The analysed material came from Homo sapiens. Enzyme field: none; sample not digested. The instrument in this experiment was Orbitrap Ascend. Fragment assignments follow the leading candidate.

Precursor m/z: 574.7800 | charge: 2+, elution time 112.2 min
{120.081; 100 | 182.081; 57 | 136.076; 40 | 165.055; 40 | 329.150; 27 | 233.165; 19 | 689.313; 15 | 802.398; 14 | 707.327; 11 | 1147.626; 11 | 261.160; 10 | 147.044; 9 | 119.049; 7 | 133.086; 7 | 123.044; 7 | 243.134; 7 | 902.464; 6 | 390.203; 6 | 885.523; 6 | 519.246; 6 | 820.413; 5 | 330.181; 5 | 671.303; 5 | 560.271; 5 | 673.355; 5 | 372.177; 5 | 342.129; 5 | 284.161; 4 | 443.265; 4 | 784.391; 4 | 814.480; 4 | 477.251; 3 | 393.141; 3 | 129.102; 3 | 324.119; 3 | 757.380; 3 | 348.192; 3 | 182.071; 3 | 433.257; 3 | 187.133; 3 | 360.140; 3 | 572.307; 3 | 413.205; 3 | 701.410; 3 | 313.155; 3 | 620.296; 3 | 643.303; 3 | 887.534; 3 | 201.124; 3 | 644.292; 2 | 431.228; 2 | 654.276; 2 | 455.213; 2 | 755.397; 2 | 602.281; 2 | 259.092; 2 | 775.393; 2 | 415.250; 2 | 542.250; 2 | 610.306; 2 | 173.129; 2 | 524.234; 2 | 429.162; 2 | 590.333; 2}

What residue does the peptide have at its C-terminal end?
Tyrosine (Y).

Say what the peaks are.
182.081 (y1), 329.150 (y2), 261.160 (b2), 390.203 (b3), 519.246 (b4), 620.296 (b5), 707.327 (b6), 820.413 (b7), 602.281 (b5-18), 689.313 (b6-18), 802.398 (b7-18), 233.165 (a2), 173.129 (SL-28 internal), 201.124 (SL internal), 243.134 (LE internal), 259.092 (EE internal), 330.181 (SLF-18 internal), 342.129 (EET-18 internal), 348.192 (SLF internal), 360.140 (EET internal), 372.177 (LEE internal), 120.081 (imm. F), 136.076 (imm. Y)

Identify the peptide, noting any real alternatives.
{"FLEETSLFY": "near certain"}

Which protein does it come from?
Transmembrane channel-like protein 7 (TMC7, Q7Z402), residues 239 to 247.

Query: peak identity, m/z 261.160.
Peak m/z 261.160 -> b2: the first 2 residues (FL), charge 1+.

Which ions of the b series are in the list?
b2, b3, b4, b5, b6 and b7.

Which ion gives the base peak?
m/z 120.081 is assigned as imm. F, that is, the immonium ion of phenylalanine.